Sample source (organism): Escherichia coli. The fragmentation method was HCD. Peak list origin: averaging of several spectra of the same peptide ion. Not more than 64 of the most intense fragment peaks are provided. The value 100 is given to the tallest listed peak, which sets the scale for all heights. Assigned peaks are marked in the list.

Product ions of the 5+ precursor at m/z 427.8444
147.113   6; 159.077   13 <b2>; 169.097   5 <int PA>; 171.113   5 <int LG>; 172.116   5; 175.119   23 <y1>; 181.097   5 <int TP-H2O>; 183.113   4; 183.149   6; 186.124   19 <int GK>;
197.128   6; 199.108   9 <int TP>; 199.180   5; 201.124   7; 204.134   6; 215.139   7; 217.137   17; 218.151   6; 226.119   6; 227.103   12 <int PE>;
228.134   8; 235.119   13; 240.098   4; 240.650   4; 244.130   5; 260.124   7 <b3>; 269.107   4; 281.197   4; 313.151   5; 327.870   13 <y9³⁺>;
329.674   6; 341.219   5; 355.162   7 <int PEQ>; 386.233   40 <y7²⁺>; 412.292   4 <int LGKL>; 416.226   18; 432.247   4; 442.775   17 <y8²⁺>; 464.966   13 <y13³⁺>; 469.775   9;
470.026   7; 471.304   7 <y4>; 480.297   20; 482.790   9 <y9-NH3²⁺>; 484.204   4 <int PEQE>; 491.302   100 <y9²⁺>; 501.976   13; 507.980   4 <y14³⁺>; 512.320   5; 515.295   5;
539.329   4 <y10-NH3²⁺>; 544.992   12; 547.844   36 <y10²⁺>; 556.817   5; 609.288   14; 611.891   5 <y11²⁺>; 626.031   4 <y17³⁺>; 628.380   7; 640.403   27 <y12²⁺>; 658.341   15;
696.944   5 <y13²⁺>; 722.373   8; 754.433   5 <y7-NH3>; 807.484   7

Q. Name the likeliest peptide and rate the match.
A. {"SATPEQELGKLPLGSRPAKR": 0.99}